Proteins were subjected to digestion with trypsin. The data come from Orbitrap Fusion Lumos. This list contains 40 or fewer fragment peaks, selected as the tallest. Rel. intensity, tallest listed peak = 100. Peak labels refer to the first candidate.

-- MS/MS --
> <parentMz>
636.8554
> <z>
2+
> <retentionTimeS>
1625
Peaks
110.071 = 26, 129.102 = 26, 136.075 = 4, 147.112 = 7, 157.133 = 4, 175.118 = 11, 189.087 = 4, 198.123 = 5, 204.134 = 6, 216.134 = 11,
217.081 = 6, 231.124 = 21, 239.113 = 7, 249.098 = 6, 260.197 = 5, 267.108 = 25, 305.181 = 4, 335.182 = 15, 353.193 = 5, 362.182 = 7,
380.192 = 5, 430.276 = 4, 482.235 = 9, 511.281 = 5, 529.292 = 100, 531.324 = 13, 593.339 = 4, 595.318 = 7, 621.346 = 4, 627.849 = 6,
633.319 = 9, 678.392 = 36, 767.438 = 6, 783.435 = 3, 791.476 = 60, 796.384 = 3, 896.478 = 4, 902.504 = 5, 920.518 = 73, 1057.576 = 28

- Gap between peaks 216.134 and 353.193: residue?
  The gap comes to 137.059. The residue that fits is histidine (H), residue mass 137.059.

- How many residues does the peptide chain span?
  The peptide has 11 residues.

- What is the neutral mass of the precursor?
  Multiplying (m/z − 1.00728) by 2 gives a neutral mass of 1271.696 Da.

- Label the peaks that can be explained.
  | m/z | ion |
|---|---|
| 175.118 | y1 |
| 430.276 | y4 |
| 531.324 | y5 |
| 678.392 | y6 |
| 791.476 | y7 |
| 920.518 | y8 |
| 1057.576 | y9 |
| 529.292 | y9++ |
| 593.339 | y10++ |
| 216.134 | b2 |
| 353.193 | b3 |
| 482.235 | b4 |
| 595.318 | b5 |
| 902.504 | y8-H2O |
| 198.123 | b2-H2O |
| 335.182 | b3-H2O |
| 627.849 | precursor-H2O++ |
| 239.113 | int(HE-CO) |
| 249.098 | int(HE-H2O) |
| 267.108 | int(HE) |
| 362.182 | int(HEL-H2O) |
| 380.192 | int(HEL) |
| 110.071 | Imm-H |

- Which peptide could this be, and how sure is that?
  SKHELFTAALR (0.99)

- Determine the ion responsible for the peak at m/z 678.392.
  The peak at m/z 678.392 comes from y6, that is, the last 6 residues (FTAALR), charge 1+.

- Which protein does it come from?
  Pyruvate kinase (pyk, A0A2M8TLC7), residues 419 to 429; it is shared, with other genes numbering 2.

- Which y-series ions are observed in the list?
  y1, y4, y5, y6, y7, y8, y9 and y10.